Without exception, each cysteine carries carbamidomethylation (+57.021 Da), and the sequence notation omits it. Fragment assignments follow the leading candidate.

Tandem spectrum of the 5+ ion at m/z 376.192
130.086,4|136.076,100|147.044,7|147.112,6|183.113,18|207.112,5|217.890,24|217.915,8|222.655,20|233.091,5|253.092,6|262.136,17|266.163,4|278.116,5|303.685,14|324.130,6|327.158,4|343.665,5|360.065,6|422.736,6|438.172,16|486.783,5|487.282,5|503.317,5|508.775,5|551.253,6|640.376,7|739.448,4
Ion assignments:
m/z 130.086: y1-NH3
m/z 136.076: immonium Y
m/z 147.112: y1
m/z 207.112: a2
m/z 253.092: DH internal
m/z 262.136: y2
m/z 266.163: HK internal
m/z 324.130: ADH internal
m/z 438.172: ADHN internal
m/z 503.317: y4
m/z 508.775: y8 2+
m/z 640.376: y5
m/z 739.448: y6
What it could be:
  YADHNLFYNVHKLDK (90%)
Chemical formula: C87H125N23O24 | Calculated mass: 1875.9268 Da | Intensity explained: 57% | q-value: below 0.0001 | Precursor neutral mass: 1875.924 Da | Order not fixed by the main ion series: Y1-F7, Y8-N9, K12-L13

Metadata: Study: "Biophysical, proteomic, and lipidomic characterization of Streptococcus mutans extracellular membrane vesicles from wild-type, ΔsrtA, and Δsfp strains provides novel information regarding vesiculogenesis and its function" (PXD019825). Material from Streptococcus mutans serotype C was analysed. Sample conditions: material: cytoplasmic membrane; medium: Terleckyj defined medium; genotype: wild type. The peptides result from digestion with trypsin. Acquisition was done on Q Exactive HF.